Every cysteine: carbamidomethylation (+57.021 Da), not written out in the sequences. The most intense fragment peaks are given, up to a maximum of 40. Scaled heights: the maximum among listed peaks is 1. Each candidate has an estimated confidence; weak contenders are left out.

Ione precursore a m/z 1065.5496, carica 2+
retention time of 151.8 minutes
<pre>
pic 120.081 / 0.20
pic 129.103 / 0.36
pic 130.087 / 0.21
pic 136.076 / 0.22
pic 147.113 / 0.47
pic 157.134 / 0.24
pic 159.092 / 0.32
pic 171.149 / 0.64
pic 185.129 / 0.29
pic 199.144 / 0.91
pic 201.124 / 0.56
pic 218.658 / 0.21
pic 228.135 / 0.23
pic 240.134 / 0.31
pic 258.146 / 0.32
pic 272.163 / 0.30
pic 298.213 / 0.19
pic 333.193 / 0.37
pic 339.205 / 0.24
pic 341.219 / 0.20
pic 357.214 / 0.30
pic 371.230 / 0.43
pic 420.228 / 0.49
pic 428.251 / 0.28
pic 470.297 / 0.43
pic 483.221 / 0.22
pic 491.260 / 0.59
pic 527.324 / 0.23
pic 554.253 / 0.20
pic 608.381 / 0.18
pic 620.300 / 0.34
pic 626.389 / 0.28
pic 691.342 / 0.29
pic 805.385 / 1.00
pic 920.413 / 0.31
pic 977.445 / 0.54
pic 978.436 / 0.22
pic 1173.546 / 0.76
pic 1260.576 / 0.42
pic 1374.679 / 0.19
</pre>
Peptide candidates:
1. VVVTGLGMLSPVGN[Deamidated]NAEASWK: strong
Modified residues: deamidation on N14
Calculated monoisotopic mass: 2129.0827 Da
Error: +0.9 ppm
Share of listed intensity explained: 75%
From protein: 3-oxoacyl-[acyl-carrier-protein] synthase 2 (fabF, B4ETD1)
Location: 6-26
Protein's organism: Proteus mirabilis
Precursor neutral mass: 2129.085 Da
Stretches of unproven order: T4-G7, M8-L9, P11-G13
Annotated peaks: y1 at 147.113, y2 at 333.193, y3 at 420.228, y4 at 491.260, y5 at 620.300, y6 at 691.342, y7 at 805.385, y8 at 920.413, y11 at 1173.546, y12 at 1260.576, b2 at 199.144, b3 at 298.213, b7 at 626.389, y1-H2O at 129.103, y1-NH3 at 130.087, b7-H2O at 608.381, a2 at 171.149, int VT at 201.124, int GLG at 228.135, int VTG-H2O at 240.134, int VTG at 258.146, int TGL at 272.163, int VVTG at 357.214, int VTGL at 371.230, int PVGN[Deamidated]N at 483.221, W immonium at 159.092

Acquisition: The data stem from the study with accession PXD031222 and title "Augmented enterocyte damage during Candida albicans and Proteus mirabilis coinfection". The study's record names Candida albicans and Proteus mirabilis HI4320. The sample: strain: HI4320; medium: KBM cell culture medium; treatment: none (unconditioned medium); time: 5 h. Enzyme used for proteolysis: trypsin. Instrument of acquisition: Q Exactive HF.